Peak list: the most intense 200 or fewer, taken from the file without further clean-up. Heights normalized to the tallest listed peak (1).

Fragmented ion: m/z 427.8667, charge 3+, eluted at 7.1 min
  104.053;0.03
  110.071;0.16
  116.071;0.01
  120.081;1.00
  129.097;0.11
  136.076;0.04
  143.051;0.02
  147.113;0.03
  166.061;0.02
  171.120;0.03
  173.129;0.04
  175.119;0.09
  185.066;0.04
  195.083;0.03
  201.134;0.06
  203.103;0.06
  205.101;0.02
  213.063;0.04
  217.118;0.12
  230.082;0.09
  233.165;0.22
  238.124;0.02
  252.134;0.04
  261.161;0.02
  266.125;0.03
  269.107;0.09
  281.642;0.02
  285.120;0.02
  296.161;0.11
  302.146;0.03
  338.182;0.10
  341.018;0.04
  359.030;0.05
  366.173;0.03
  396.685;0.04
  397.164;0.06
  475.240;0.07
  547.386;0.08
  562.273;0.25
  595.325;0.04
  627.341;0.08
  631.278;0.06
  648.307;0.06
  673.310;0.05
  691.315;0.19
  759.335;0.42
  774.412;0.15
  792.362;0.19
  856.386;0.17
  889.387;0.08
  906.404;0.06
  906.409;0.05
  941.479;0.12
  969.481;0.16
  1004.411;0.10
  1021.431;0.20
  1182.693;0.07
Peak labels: 175.119 = y1 +R | 338.182 = y2 +Y | 475.240 = y3 +H | 238.124 = y3(2+) | 562.273 = y4 +S | 281.642 = y4(2+) | 691.315 = y5 +E | 792.362 = y6 +T | 396.685 = y6(2+) | 906.404 = y7 +N | 1021.431 = y8 +D | 261.161 = b2 +FL | 673.310 = y5-18 | 889.387 = y7-17 | 1004.411 = y8-17 | 233.165 = a2 | 110.071 = imm H | 120.081 = imm F | 136.076 = imm Y
Best candidate: FLDNTESHYR (0.99)
Mods: none
Theoretical neutral mass: 1280.5786 Da
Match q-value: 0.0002

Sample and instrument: Digest: trypsin.